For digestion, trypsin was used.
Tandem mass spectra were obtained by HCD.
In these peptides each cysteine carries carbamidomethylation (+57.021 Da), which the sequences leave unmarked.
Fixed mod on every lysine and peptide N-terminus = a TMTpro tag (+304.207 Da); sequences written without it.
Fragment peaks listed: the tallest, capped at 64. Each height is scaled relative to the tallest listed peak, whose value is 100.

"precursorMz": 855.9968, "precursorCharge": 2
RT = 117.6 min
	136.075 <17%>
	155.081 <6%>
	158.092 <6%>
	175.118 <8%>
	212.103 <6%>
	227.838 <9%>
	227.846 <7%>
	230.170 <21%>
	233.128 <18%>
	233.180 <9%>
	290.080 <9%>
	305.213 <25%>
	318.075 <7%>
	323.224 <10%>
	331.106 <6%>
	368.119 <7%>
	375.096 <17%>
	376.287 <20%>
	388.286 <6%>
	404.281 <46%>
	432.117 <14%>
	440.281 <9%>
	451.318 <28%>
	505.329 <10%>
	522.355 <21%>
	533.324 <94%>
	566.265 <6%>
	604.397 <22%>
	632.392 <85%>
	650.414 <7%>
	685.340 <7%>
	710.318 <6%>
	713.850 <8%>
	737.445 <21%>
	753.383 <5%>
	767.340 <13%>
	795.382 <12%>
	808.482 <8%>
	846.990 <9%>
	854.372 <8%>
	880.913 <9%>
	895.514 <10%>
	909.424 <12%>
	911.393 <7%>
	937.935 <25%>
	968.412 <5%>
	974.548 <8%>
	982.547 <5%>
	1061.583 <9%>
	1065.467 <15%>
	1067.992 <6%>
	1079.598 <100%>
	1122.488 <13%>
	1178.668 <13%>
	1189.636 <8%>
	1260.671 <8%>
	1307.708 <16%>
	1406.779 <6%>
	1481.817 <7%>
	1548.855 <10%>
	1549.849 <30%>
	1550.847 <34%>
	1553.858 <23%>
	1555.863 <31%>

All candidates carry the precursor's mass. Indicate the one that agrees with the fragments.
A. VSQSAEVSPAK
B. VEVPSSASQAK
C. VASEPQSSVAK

Final answer: B, VEVPSSASQAK.

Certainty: high, 99%
Peak identities: intact tag at 305.213, a1 at 376.287, b1 at 404.281, y1 at 451.318, a2 at 505.329, y2 at 522.355, b2 at 533.324, a3 at 604.397, b3 at 632.392, y3 at 650.414, y4 at 737.445, y5 at 808.482, precursor-H2O 2+ at 846.990, y6 at 895.514, b7 at 974.548, y7 at 982.547, b8 at 1061.583, y8 at 1079.598, y9 at 1178.668, b9 at 1189.636, b10 at 1260.671, y10 at 1307.708